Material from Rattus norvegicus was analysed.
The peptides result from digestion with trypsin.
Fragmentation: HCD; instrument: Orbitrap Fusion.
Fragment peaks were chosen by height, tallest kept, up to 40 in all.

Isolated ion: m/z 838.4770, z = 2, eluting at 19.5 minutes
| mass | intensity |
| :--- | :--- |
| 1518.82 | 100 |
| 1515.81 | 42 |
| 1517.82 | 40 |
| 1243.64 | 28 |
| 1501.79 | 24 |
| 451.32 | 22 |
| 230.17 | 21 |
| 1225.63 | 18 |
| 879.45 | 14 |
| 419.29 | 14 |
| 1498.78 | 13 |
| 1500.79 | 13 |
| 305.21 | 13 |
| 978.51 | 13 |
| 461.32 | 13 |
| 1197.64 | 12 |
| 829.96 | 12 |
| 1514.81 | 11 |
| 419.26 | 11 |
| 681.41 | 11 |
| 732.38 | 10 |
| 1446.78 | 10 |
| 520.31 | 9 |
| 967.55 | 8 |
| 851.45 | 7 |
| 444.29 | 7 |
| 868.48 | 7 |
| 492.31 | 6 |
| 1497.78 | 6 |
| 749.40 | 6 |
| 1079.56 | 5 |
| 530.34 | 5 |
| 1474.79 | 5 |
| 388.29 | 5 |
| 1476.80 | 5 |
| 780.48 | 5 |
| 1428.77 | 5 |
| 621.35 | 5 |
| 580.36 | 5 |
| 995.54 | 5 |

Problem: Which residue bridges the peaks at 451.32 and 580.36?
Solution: They sit 129.04 apart, and that matches glutamate (E) (residue mass 129.04).

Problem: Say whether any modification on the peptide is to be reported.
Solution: Yes, the peptide is modified: a TMTpro tag on the N-terminus, carbamidomethylation on C2 and a TMTpro tag on K8.

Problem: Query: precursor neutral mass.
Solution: Applying (m/z − 1.00728) × 2 yields 1674.939 Da.

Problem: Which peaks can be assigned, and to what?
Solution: y1 +K[TMTpro] = 451.32 | y2 +E = 580.36 | y3 +T = 681.41 | y4 +V = 780.48 | b1 +[TMTpro]-R = 461.32 | b2 +C[Carbamidomethyl] = 621.35 | b3 +Q = 749.40 | b5 +FV = 995.54 | b7 +TE = 1225.63 | b3-NH3 = 732.38 | b4-NH3 = 879.45 | b5-NH3 = 978.51 | b6-NH3 = 1079.56 | a5 = 967.55 | a7 = 1197.64 | p-NH3^2 = 829.96 | tag ion = 305.21

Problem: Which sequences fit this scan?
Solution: [TMTpro]-RC[Carbamidomethyl]QFVTEK[TMTpro]
Assignment confidence: 99%

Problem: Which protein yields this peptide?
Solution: Fructose-bisphosphate aldolase C (Aldoc, P09117), residues 201 to 208.

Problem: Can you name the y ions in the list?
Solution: y1, y2, y3 and y4.